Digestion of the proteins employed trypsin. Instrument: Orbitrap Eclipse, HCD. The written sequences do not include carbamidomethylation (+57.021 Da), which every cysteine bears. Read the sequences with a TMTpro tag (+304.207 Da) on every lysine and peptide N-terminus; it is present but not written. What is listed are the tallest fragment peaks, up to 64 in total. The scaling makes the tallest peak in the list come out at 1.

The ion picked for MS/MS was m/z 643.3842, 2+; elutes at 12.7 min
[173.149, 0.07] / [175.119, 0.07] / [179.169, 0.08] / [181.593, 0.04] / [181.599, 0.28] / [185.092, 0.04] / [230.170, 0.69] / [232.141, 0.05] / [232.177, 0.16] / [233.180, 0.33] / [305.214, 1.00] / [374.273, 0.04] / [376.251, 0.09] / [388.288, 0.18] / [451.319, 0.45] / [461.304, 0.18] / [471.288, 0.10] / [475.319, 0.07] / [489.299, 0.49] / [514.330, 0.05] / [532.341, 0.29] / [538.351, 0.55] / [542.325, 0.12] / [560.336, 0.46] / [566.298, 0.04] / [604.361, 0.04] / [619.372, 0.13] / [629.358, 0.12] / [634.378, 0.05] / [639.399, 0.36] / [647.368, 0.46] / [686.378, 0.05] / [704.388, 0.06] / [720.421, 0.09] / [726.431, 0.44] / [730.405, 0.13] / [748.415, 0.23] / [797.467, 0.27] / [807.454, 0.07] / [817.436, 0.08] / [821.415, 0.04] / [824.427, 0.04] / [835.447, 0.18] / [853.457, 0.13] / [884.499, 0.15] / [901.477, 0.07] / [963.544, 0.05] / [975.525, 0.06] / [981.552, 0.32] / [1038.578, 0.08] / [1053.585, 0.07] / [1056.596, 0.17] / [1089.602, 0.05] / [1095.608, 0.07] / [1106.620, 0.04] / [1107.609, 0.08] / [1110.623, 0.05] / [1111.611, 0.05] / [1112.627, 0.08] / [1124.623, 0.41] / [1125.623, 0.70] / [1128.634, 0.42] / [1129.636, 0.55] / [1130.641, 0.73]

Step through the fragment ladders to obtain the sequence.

Precursor m/z 643.3842, charge 2+, neutral mass 1284.754 Da.

y series (read from the C-terminus; start 19.018, water plus a proton):
y1 451.319: +432.301 = K(+304.21)
y2 538.351: +87.032 = S
y3 639.399: +101.048 = T
y4 726.431: +87.032 = S
y5 797.467: +71.036 = A
y6 884.499: +87.032 = S
Gap from the last y ion to MH+: 401.26 = P with the terminal +304.21

b series, read from the N-terminus, beginning at a proton (1.007):
b2 489.299: +488.292 = a mass that would fit P + S, after taking off the terminal +304.21
b3 560.336: +71.037 = A
b4 647.368: +87.032 = S
b5 748.415: +101.047 = T
b6 835.447: +87.032 = S
Gap between the last b ion and the whole peptide (MH+, less water): 432.30 = K(+304.21)

The peptide PSASTSK is the match, with a theoretical mass of 1284.753 Da.

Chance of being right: 0.99
What each peak is:
305.21: tag ion
538.35: y2
489.30: b2
560.34: b3
647.37: b4
451.32: y1
726.43: y4
639.40: y3
532.34: a3
797.47: y5
748.42: b5
835.45: b6
461.30: a2
884.50: y6
619.37: a4
730.41: b5-H2O
542.33: b3-H2O
629.36: b4-H2O
471.29: b2-H2O
720.42: a5
817.44: b6-H2O
807.45: a6
634.38: precursor-H2O 2+
374.27: a1